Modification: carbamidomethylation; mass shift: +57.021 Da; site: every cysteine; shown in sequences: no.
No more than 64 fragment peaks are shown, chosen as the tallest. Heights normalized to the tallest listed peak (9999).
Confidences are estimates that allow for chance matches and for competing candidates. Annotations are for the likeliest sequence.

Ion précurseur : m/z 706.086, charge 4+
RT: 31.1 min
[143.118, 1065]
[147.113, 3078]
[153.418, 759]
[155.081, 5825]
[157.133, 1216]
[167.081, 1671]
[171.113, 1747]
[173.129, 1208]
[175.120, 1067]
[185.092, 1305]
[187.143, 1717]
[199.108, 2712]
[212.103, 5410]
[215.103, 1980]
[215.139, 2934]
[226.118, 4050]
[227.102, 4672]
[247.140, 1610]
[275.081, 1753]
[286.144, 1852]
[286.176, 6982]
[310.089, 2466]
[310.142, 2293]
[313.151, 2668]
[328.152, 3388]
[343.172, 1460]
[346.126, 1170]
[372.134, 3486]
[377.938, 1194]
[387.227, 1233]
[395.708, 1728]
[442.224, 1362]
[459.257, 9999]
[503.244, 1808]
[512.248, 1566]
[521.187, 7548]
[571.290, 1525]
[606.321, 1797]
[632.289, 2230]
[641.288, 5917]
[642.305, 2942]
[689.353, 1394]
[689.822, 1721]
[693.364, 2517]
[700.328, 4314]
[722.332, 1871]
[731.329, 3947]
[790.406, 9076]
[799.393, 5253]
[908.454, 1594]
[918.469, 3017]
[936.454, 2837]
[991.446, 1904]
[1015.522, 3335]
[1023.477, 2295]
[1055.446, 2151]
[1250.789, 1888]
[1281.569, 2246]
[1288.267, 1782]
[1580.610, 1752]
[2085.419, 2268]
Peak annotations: 147.113 -> y(1) | 459.257 -> y(4) | 606.321 -> y(5) | 693.364 -> y(6) | 790.406 -> y(7) | 395.708 -> y(7)^2 | 918.469 -> y(9) | 1015.522 -> y(10) | 343.172 -> b(3) | 571.290 -> b(5) | 286.144 -> b(5)^2 | 700.328 -> b(6) | 799.393 -> b(7) | 936.454 -> b(8) | 1023.477 -> b(9) | 512.248 -> b(9)^2 | 1281.569 -> b(11) | 641.288 -> b(11)^2 | 689.822 -> b(12)^2 | 442.224 -> y(4)-17 | 503.244 -> b(9)-18^2 | 632.289 -> b(11)-18^2 | 731.329 -> b(13)-18^2 | 908.454 -> a(8) | 155.081 -> internal PG | 167.081 -> internal PS-18 | 171.113 -> internal PT-28 | 185.092 -> internal PS | 199.108 -> internal PT | 212.103 -> internal PN | 226.118 -> internal PGA | 227.102 -> internal EP | 310.142 -> internal EPT-18 | 313.151 -> internal PNT | 328.152 -> internal EPT | 346.126 -> internal SEE
Top hit: ARDEVEVHSEEPTPETPGAPSFPNTK [firm]
Mods: none
Monoisotopic mass: 2820.3202 Da
Intensity explained: 67%
Neutral mass: 2820.315 Da

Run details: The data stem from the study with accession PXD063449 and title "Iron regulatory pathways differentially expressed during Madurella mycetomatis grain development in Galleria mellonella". Organism of origin: Madurella mycetomatis. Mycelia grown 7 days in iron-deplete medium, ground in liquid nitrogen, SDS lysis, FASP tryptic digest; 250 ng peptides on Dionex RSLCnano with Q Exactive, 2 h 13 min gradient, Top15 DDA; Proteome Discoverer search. Sample details: strain: MM55; material: mycelia; treatment: iron limitation; time: 7 days; medium: iron-deplete yeast nitrogen base with glucose and glutamine, pH 6.5; extract: SDS lysate, FASP tryptic digest. Proteins were proteolysed with trypsin. Fragmentation was carried out by HCD, with Q Exactive as the instrument.